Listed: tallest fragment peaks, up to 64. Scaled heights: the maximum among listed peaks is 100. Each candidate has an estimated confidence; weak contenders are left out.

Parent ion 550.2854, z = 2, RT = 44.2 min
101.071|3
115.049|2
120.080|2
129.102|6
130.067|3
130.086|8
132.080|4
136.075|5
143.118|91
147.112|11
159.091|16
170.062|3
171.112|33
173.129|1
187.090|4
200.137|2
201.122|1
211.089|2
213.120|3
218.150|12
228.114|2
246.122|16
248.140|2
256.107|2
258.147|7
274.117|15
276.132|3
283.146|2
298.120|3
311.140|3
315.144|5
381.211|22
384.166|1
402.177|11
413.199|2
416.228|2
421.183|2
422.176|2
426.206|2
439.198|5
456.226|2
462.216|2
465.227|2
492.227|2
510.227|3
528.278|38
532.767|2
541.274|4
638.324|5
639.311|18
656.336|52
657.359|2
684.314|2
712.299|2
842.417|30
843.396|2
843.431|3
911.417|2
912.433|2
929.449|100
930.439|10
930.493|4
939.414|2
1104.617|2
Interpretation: GLSWQFYAK
Certainty: very high
Mods: none; Intensity explained: 87%; Bond coverage: 7 of 8; Observed mass: 1098.556 Da; Order not shown by the fragments: G1-L2
Ion assignments:
101.071  immonium Q
120.080  immonium F
129.102  y1-H2O
130.086  y1-NH3
136.075  immonium Y
143.118  a2
147.112  y1
159.091  immonium W
171.112  b2
200.137  y2-H2O
201.122  y2-NH3
218.150  y2
246.122  SW-CO internal
248.140  QF-CO internal
256.107  SW-H2O internal
258.147  b3
274.117  SW internal
276.132  QF internal
311.140  FY internal
315.144  WQ internal
381.211  y3
384.166  SWQ-H2O internal
402.177  SWQ internal
413.199  y6-NH3^2
439.198  QFY internal
456.226  y7-H2O^2
465.227  y7^2
528.278  y4
541.274  p-H2O^2
639.311  y5-NH3
656.336  y5
842.417  y6
929.449  y7

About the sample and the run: Sampled organism(s): Cannabis sativa. Conditions of this sample: material: hypocotyl; treatment: cadmium + silicon. Digestion protease: trypsin. MS instrument: TripleTOF 6600 | fragmentation: CID.